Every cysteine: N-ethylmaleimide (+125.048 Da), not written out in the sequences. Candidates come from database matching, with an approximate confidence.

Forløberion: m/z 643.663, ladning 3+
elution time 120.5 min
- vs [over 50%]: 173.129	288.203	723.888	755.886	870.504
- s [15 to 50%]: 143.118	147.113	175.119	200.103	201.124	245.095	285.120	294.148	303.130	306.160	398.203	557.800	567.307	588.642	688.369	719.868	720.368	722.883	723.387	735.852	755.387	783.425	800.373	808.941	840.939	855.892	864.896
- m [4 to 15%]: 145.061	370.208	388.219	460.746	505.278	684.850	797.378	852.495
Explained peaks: 175.119 is y1, 288.203 is y2, 870.504 is y8, 557.800 is y10(2+), 852.495 is y8-H2O, 797.378 is b8-H2O
Top candidate: (ac)-SNKSEVGAPM(ox)PGTVIDIR (prob. 30%)

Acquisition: Organism: Drosophila melanogaster. Sample conditions: strain: S2R+; material: cells; genotype: control knockdown (lacZ dsRNA). Digestion enzyme: trypsin. Fragmentation was carried out by HCD, with Q Exactive Plus as the instrument.